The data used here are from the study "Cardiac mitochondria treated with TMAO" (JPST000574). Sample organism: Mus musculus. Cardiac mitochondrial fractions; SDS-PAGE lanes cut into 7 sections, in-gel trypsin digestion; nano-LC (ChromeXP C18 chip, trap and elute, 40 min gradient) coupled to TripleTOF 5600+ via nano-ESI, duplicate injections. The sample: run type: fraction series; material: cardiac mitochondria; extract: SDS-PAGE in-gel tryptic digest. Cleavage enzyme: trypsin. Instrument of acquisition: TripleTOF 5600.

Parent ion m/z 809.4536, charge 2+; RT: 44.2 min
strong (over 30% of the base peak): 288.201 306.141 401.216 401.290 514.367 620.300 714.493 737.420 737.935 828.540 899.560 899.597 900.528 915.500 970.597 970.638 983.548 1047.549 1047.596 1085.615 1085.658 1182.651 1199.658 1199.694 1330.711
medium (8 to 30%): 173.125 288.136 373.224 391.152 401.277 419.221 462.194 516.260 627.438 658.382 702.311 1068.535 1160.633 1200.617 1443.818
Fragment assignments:
- 288.136: b3-H2O+
- 288.201: y2+
- 306.141: b3+
- 401.216: b4-H2O+
- 401.290: y3+
- 419.221: b4+
- 514.367: y4+
- 516.260: b5-NH3+
- 627.438: y5+
- 702.311: b7-NH3+
- 714.493: y6+
- 828.540: y7+
- 899.560: y8+
- 970.597: y9+
- 1085.615: y10+
- 1182.651: y11-NH3+
- 1199.658: y11+
- 1200.617: b12-NH3+
- 1330.711: b13+
- 1443.818: b14+
Proposed sequence: GFTLNDAANSLLIIR
Probability correct: 99%
Monoisotopic mass: 1616.8886 Da; Bonds covered: 12 of 14; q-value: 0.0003; Source protein: Leucine-rich PPR motif-containing protein, mitochondrial (Lrpprc, Q6PB66); Position in protein: 1098-1112; Organism: Mus musculus; Observed mass: 1616.893 Da; Order not shown by the fragments: G1-T3